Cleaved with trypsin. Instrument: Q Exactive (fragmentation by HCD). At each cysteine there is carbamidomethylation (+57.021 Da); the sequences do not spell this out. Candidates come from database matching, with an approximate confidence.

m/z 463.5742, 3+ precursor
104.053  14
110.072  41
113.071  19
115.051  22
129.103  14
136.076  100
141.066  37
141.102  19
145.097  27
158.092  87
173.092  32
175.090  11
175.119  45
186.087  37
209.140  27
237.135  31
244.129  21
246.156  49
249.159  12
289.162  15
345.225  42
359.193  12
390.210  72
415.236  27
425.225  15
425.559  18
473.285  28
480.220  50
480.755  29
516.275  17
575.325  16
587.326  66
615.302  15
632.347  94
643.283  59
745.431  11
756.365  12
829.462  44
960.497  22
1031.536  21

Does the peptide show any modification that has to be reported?
Yes, report a diglycine remnant of ubiquitin on K7.

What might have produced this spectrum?
NATAAMK(gg)NQVAR [0.99]

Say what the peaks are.
- 175.119: y1
- 246.156: y2
- 345.225: y3
- 473.285: y4
- 587.326: y5
- 829.462: y6
- 415.236: y6^2+
- 960.497: y7
- 480.755: y7^2+
- 1031.536: y8
- 516.275: y8^2+
- 425.559: y11^3+
- 186.087: b2
- 158.092: a2
- 244.129: int ATA
- 104.053: imm. M